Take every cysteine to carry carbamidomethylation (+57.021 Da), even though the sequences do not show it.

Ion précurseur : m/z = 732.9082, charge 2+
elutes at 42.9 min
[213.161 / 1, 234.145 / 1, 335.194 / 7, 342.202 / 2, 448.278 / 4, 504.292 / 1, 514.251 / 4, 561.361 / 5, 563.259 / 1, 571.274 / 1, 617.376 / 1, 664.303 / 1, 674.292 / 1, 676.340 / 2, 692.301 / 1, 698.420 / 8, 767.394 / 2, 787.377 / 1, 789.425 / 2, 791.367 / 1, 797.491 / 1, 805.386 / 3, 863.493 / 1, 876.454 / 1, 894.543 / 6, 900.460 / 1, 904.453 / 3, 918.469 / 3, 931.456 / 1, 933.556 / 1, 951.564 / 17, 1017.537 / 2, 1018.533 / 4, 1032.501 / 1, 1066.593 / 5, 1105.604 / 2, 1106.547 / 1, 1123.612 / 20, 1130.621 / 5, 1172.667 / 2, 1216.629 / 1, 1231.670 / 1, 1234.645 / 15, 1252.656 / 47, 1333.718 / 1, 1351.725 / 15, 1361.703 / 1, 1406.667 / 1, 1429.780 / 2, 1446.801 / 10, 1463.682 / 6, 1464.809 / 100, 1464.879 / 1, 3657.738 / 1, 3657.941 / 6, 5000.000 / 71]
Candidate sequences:
- LVEGDGPVHLITSK: 0.99
Chemical formula: C65H109N17O21
Matched intensity: 68%
Backbone bonds with an ion: 12 of 13
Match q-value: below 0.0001
Neutral mass: 1463.802 Da
Fragment annotation: 213.161: b2; 234.145: y2; 335.194: y3; 342.202: b3; 448.278: y4; 514.251: b5; 561.361: y5; 571.274: b6; 698.420: y6; 767.394: b8; 797.491: y7; 876.454: a9; 894.543: y8; 904.453: b9; 933.556: y9-H2O; 951.564: y9; 1017.537: b10; 1066.593: y10; 1105.604: y11-H2O; 1123.612: y11; 1130.621: b11; 1231.670: b12; 1234.645: y12-H2O; 1252.656: y12; 1333.718: y13-H2O; 1351.725: y13; 1464.809: precursor

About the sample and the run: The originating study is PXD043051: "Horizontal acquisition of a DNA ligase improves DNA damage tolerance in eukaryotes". This one is from Adineta vaga. Sample conditions: material: whole animal soluble protein extract. The protease here was trypsin. The mass spectrometer was timsTOF Pro.